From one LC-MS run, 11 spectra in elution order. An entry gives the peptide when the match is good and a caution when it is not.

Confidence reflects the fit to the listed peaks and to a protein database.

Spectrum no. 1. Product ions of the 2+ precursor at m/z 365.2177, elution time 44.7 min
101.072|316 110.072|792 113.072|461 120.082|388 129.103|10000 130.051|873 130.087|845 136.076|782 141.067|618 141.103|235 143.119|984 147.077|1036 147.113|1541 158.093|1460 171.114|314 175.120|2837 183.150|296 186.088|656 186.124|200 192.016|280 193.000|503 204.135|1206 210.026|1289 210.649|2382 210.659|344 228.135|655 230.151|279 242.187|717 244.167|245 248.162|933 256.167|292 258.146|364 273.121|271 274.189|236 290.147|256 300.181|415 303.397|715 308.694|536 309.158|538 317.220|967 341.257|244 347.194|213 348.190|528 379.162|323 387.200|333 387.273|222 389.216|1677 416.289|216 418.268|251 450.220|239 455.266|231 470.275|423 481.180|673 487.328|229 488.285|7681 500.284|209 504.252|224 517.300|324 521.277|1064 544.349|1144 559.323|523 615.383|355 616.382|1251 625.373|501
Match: ANGAVIGK, probability 90%
Peaks accounted for:
* 129.103 = y1-18
* 147.113 = y1
* 158.093 = a2
* 204.135 = y2
* 544.349 = y6
* 317.220 = y3
* 130.087 = y1-17
* 186.088 = b2
* 244.167 = y5^2
* 487.328 = y5
* 416.289 = y4
* 186.124 = y2-18

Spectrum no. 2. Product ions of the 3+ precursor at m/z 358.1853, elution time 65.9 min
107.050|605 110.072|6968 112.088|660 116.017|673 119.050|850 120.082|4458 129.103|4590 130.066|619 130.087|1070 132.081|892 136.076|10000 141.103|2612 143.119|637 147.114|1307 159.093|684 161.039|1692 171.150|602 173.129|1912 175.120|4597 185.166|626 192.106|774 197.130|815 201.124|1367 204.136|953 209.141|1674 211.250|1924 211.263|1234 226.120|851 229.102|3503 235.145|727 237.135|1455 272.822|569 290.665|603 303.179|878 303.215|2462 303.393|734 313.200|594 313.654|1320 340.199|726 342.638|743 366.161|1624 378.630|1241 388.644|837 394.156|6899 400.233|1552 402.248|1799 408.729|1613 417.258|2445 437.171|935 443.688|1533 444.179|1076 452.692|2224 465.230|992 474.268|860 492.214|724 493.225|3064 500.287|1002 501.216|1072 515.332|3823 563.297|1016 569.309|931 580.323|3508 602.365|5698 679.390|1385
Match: C(+39.99)IHVYNKR, probability 75%
Peaks accounted for:
* 136.076 = imm Y
* 110.072 = imm H
* 394.156 = b3
* 175.120 = y1
* 580.323 = y4
* 229.102 = a2
* 493.225 = b4
* 303.215 = y2
* 417.258 = y3
* 209.141 = HV-28 internal
* 366.161 = a3
* 408.729 = y6^2
* 400.233 = y3-17
* 237.135 = HV internal
* 679.390 = y5
* 563.297 = y4-17
* 465.230 = a4
* 340.199 = y5^2
* 116.017 = a1
* 112.088 = imm R-17
* 290.665 = y4^2
* 272.822 = y6^3

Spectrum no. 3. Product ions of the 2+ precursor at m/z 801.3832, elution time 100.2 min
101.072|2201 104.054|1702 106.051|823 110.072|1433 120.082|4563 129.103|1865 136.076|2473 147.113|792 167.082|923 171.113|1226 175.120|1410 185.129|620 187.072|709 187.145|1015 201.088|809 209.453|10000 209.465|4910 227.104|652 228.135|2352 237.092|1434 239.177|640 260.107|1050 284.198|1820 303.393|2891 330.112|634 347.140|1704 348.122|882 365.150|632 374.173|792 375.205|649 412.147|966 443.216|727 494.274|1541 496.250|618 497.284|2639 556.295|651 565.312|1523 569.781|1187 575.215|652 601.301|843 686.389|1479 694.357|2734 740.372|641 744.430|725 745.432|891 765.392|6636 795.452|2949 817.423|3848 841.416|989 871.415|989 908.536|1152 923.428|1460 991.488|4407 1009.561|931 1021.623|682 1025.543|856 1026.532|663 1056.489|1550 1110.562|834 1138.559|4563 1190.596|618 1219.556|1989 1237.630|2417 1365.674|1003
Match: TAAIHAEAPEFVQMS, probability 90%
Peaks accounted for:
* 765.392 = b8
* 120.082 = imm F
* 1138.559 = b11
* 991.488 = b10
* 694.357 = b7
* 1237.630 = b12
* 101.072 = imm Q
* 347.140 = y3-18
* 104.054 = imm M
* 494.274 = b5
* 565.312 = b6
* 237.092 = y2
* 110.072 = imm H
* 569.781 = b11^2
* 1365.674 = b13
* 348.122 = y3-17
* 601.301 = PEFVQ internal
* 1110.562 = a11
* 106.051 = y1
* 374.173 = PEF internal
* 375.205 = FVQ internal
* 365.150 = y3
* 496.250 = b10^2

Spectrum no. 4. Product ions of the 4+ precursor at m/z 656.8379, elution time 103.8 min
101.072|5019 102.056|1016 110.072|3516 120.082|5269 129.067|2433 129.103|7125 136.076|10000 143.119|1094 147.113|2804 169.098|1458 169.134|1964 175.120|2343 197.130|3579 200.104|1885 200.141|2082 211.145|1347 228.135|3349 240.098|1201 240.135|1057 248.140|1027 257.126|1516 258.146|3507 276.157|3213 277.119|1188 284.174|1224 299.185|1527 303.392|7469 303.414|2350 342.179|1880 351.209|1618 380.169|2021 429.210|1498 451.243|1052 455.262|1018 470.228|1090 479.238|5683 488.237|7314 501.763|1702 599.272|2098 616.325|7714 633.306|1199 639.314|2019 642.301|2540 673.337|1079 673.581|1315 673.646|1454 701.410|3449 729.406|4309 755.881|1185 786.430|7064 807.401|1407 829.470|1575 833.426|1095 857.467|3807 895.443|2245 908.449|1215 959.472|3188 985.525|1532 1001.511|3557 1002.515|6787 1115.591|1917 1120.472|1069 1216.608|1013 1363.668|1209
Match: AARPYGIGAQQFFEKTEIQPDEK picked at isotope +1, probability 98%
Peaks accounted for:
* 136.076 = imm Y
* 616.325 = b6
* 488.237 = y4
* 129.103 = y1-18
* 786.430 = b8
* 120.082 = imm F
* 101.072 = imm Q
* 729.406 = b7
* 857.467 = b9
* 258.146 = y2-18
* 701.410 = a7
* 228.135 = GIG internal
* 276.157 = y2
* 959.472 = y8
* 147.113 = y1
* 599.272 = y5-17
* 829.470 = a9
* 985.525 = b10
* 299.185 = b3
* 257.126 = GAQ internal
* 1363.668 = y11
* 755.881 = y12^2
* 470.228 = y4-18
* 673.337 = y11-18^2
* 102.056 = imm E
* 1216.608 = y10

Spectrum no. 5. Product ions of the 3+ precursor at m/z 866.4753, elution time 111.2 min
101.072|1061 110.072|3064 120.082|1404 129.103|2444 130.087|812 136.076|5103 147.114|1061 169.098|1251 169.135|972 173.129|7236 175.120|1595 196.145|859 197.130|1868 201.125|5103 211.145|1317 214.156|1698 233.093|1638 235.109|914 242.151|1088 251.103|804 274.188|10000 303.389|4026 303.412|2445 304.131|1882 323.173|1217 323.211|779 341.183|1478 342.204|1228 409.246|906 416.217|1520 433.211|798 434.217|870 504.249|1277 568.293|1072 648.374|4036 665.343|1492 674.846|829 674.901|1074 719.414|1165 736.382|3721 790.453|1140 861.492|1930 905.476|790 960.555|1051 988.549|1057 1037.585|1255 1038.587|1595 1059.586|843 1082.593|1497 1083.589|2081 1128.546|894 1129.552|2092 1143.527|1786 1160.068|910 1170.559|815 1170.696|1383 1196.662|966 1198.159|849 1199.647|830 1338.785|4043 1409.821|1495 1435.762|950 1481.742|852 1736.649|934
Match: TVYSAPAPVYHAPAPLVAAAPAAYVK picked at isotope +2, probability 90%
Peaks accounted for:
* 173.129 = a2
* 136.076 = imm Y
* 201.125 = b2
* 1338.785 = y14
* 648.374 = y6
* 110.072 = imm H
* 129.103 = y1-18
* 861.492 = y9
* 1409.821 = y15
* 665.343 = PAPVYH internal
* 1170.696 = y12
* 504.249 = b5-18
* 1037.585 = y21^2
* 719.414 = y7
* 790.453 = y8
* 242.151 = VAA internal
* 568.293 = PVYHA internal
* 147.114 = y1
* 960.555 = y10
* 409.246 = y3
* 1198.159 = y24^2
* 130.087 = y1-17
* 433.211 = b4-18

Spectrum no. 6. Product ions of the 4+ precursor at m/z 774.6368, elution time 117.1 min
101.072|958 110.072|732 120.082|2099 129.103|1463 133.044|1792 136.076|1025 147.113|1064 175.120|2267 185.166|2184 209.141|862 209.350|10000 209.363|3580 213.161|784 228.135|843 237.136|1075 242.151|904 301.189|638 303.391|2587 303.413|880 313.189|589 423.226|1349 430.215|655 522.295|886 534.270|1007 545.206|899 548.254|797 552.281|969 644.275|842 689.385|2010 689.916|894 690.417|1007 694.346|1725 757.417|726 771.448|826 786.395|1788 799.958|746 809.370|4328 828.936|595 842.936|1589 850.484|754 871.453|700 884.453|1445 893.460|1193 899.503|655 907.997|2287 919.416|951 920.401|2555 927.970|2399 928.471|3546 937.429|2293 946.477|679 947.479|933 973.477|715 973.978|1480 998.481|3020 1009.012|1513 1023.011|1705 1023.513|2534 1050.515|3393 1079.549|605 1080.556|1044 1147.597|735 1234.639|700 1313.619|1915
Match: FKVDRWERPEGGGGITC(+57.02)VLQDGDVFEK picked at isotope +1, probability 90%
Peaks accounted for:
* 809.370 = y7
* 1050.515 = y9
* 920.401 = y8-17
* 1023.513 = b18^2 iso1
* 937.429 = y8
* 120.082 = imm F
* 133.044 = imm C(cam)
* 786.395 = b14^2
* 694.346 = y6
* 1023.011 = b18^2
* 842.936 = b15^2
* 973.978 = b17^2 iso1
* 129.103 = y1-18
* 884.453 = b16-18^2
* 423.226 = y3
* 893.460 = b16^2
* 147.113 = y1
* 101.072 = imm Q
* 919.416 = y8-18
* 522.295 = y4
* 228.135 = GGI internal
* 973.477 = b17^2
* 1079.549 = b19^2

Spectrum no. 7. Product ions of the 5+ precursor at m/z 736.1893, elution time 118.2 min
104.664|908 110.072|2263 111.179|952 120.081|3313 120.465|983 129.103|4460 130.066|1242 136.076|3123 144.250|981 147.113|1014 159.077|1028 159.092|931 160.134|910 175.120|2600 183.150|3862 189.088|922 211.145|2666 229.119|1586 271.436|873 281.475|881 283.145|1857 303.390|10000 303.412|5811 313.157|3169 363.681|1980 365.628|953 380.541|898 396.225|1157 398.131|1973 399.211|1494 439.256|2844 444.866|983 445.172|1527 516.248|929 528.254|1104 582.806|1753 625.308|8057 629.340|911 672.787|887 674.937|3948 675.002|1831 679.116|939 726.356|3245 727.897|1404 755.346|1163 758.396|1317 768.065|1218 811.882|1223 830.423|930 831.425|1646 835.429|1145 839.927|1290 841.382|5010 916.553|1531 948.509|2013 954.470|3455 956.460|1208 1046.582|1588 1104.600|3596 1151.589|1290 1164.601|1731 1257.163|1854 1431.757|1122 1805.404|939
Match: EQQWERDEVTHAIKPVQNIPLPLIDTPESHR picked at isotope +1, probability 90%
Peaks accounted for:
* 625.308 = y5
* 841.382 = y7
* 954.470 = y8
* 726.356 = y6
* 313.157 = y5^2
* 439.256 = PLID internal
* 175.120 = y1
* 110.072 = imm H
* 363.681 = y6^2
* 582.806 = y10^2
* 1164.601 = y10
* 399.211 = y3
* 1151.589 = b19^2
* 811.882 = b13^2
* 768.065 = b19^3
* 755.346 = b12^2
* 528.254 = y4
* 159.092 = imm W

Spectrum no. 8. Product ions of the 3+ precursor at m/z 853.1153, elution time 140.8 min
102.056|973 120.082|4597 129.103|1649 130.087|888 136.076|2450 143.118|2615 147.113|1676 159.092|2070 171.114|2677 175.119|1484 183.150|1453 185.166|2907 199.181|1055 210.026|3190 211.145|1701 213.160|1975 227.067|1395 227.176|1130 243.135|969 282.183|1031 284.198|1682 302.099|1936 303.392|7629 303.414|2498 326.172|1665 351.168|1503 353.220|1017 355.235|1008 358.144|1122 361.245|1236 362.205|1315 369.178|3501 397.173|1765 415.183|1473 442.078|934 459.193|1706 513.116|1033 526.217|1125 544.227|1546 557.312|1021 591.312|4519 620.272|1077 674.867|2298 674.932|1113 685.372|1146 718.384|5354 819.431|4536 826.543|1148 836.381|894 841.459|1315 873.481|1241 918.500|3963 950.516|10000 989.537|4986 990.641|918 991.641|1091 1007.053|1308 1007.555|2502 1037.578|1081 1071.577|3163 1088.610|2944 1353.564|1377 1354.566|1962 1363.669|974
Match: EDGIEIPAVLRPFMDNQELITR picked at isotope +1, probability 90%
Peaks accounted for:
* 950.516 = y16^2
* 120.082 = imm F
* 1071.577 = y18^2
* 1007.555 = y17^2 iso1
* 302.099 = b3
* 397.173 = b4-18
* 284.198 = AVL internal
* 544.227 = b5
* 175.119 = y1
* 415.183 = b4
* 227.067 = b2-18
* 1007.053 = y17^2
* 873.481 = y7
* 526.217 = b5-18
* 282.183 = IPA internal
* 1363.669 = y11
* 102.056 = a1

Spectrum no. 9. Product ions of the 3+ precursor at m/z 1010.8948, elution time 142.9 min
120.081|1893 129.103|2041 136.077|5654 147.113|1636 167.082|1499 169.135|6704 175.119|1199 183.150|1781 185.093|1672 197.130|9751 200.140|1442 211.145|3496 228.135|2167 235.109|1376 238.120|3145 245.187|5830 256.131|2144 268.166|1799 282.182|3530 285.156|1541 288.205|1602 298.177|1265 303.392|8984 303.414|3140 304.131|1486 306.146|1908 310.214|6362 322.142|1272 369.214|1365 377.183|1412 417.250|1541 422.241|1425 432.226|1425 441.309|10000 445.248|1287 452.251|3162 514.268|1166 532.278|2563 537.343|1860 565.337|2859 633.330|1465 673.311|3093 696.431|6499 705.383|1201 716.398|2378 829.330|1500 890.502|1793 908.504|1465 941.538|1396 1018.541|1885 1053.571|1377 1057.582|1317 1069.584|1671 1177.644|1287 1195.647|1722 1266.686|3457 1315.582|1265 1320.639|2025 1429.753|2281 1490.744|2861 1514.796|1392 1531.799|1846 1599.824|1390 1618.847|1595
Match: YAAAPLAHISSLAYTSPLAYSALPSAPVLL picked at isotope +2, probability 90%
Peaks accounted for:
* 441.309 = y4
* 696.431 = y7
* 310.214 = PVL internal
* 245.187 = y2
* 136.077 = imm Y
* 282.182 = APL internal
* 1266.686 = b13
* 452.251 = PSAPV internal
* 238.120 = PSA-18 internal
* 565.337 = PSAPVL internal
* 532.278 = PLAYS internal
* 1429.753 = b14
* 256.131 = PSA internal
* 306.146 = b3
* 268.166 = APV internal
* 1195.647 = b12
* 304.131 = AYS-18 internal
* 908.504 = b9
* 377.183 = b4
* 1599.824 = b16-18
* 235.109 = b2
* 369.214 = SPLA internal
* 445.248 = PLAY internal
* 1177.644 = b12-18
* 322.142 = AYS internal
* 298.177 = SPL internal

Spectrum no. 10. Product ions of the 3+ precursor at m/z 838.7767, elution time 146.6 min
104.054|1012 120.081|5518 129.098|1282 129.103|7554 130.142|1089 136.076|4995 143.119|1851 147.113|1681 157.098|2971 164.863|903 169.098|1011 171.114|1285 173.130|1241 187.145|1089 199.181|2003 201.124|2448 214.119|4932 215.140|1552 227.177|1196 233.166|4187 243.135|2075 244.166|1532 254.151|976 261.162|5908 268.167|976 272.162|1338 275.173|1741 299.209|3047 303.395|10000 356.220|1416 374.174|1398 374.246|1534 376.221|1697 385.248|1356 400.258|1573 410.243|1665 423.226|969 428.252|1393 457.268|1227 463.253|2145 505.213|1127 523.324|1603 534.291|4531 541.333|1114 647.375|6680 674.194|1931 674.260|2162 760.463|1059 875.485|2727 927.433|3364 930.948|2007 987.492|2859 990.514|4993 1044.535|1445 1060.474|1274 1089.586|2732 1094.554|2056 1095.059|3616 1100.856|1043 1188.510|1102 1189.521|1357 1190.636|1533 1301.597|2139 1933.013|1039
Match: GVGLTLIEVAEGYTVDDIIASTGAK with a sodium ion in place of a proton (+21.982 Da); the site is not settled, probability 90%
Peaks accounted for:
* 129.103 = a2
* 647.375 = y7
* 136.076 = imm Y
* 990.514 = y10
* 214.119 = b3
* 534.291 = y6
* 1095.059 = y21^2 iso1
* 157.098 = b2
* 987.492 = y19^2
* 1089.586 = y11
* 875.485 = y9
* 201.124 = y2-17
* 463.253 = y5
* 1094.554 = y21^2
* 930.948 = y18^2
* 199.181 = LI-28 internal
* 143.119 = GL-28 internal
* 275.173 = y3
* 376.221 = y4
* 147.113 = y1
* 410.243 = b5-18
* 523.324 = b6-18
* 400.258 = a5
* 215.140 = LT internal
* 1190.636 = y12
* 428.252 = b5
* 385.248 = GLTL internal
* 272.162 = GLT internal
* 171.114 = GL internal
* 227.177 = LI internal
* 541.333 = b6
* 187.145 = LT-28 internal
* 760.463 = y8
* 254.151 = GLT-18 internal

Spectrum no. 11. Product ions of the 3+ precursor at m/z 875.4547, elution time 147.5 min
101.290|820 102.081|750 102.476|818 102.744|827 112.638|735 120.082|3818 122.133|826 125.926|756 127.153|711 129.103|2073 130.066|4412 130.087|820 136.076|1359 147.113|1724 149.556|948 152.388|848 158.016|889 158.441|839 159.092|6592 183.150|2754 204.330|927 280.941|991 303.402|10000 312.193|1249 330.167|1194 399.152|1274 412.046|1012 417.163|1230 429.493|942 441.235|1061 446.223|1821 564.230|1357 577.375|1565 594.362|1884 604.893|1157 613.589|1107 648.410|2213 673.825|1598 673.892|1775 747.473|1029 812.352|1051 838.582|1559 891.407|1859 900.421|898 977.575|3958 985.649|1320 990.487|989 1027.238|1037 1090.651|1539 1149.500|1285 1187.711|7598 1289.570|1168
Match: KWMPDADFGTWTPLTEVAGLFLK picked at isotope +1, probability 90%
Peaks accounted for:
* 1187.711 = y11
* 159.092 = imm W
* 977.575 = y9
* 120.082 = imm F
* 648.410 = y6
* 129.103 = y1-18
* 594.362 = y11^2
* 446.223 = b3
* 147.113 = y1
* 577.375 = y5
* 1090.651 = y10
* 1149.500 = b10
* 399.152 = PDAD internal
* 312.193 = TPL internal
* 330.167 = TEV internal
* 441.235 = PLTE internal
* 747.473 = y7
* 130.087 = y1-17

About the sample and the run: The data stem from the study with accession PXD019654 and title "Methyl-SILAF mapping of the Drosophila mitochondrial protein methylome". Organism(s): Drosophila melanogaster. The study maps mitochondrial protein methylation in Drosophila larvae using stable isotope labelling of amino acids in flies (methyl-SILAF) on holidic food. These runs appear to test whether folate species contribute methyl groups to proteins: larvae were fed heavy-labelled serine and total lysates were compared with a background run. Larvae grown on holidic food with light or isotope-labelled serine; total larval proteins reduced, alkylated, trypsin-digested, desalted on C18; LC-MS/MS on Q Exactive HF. The protease here was trypsin. The method of fragmentation was HCD.